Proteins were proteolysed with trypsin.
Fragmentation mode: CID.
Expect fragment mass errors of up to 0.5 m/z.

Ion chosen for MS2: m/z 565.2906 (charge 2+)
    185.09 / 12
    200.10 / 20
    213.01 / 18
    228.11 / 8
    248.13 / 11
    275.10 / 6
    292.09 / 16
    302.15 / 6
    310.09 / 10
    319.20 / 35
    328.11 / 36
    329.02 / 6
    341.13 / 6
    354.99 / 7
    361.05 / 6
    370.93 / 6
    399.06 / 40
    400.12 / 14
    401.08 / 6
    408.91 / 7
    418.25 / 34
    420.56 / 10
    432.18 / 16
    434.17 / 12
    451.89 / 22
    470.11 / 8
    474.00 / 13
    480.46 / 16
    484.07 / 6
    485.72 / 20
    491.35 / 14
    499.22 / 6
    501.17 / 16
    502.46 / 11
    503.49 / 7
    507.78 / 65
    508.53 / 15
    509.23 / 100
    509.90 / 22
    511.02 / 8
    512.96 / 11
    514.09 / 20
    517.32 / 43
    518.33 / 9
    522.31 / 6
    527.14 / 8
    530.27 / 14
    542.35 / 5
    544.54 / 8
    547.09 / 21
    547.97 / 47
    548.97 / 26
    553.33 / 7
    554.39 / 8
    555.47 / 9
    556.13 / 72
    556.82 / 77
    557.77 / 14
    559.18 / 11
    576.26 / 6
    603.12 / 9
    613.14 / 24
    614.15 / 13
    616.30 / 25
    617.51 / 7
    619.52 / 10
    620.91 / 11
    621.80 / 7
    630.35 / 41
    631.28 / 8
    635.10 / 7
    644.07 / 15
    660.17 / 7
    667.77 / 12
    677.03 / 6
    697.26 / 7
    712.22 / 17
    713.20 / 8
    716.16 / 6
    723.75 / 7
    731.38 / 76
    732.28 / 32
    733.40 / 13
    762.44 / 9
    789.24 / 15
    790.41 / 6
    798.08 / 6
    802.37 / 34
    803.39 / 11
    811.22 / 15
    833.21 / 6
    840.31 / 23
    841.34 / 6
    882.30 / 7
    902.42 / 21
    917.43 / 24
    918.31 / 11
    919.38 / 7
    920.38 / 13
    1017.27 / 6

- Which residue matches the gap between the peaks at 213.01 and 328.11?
  The distance between the peaks is 115.10, which fits the residue mass of aspartate (D), 115.03.

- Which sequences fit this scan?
  1) DPDADVVVATK - firm

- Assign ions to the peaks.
  a2 (185.09) | b2 (213.01) | y2 (248.13) | y3-NH3 (302.15) | b3-H2O (310.09) | y3 (319.20) | b3 (328.11) | b4 (399.06) | b4 isotope (400.12) | y4 (418.25) | y5-H2O (499.22) | y10^2+ (507.78) | b5 (514.09) | y5 (517.32) | y5 isotope (518.33) | parent-H2O^2+ (556.13) | b6 (613.14) | y6 (616.30) | b7 (712.22) | b7 isotope (713.20) | y7 (731.38) | y7 isotope (732.28) | y8 (802.37) | y8 isotope (803.39) | b9 (882.30) | y9 (917.43) | y9 isotope (918.31)